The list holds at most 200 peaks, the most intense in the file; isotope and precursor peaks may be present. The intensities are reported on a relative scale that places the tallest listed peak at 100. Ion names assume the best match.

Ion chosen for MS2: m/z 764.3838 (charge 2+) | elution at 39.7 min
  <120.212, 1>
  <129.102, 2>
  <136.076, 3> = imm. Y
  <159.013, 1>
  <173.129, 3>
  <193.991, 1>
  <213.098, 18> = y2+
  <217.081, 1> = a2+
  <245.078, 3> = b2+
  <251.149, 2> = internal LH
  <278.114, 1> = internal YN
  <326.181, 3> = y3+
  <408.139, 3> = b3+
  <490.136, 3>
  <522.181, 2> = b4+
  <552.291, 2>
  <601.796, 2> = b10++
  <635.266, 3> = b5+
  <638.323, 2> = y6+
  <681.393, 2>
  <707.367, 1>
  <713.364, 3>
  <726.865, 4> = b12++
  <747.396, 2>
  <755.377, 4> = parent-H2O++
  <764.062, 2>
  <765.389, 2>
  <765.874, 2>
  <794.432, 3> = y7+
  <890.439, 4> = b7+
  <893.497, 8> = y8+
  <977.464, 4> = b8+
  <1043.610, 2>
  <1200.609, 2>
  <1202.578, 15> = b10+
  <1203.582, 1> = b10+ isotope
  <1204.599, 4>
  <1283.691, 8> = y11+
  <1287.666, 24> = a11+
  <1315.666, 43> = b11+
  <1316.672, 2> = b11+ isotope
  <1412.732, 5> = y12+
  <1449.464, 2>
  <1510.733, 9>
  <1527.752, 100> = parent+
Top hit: DEYNLVRSPQLHG, probability 99%
Modified residues: none
Elemental formula: C66H102N20O22
Monoisotopic mass: 1526.7478 Da
Precursor error: +3.5 ppm
Explained intensity: 85%
Source protein: Neurogenic locus notch homolog protein 1 (NOTCH1, P46531)
Residues: 2114-2126
Protein's organism: Homo sapiens
Order not fixed by the main ion series: P9-Q10

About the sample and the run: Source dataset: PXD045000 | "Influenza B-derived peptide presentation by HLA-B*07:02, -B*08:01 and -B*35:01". The origin of the sample is Homo sapiens. There was no protease digestion in this experiment. MS/MS acquired on Q Exactive.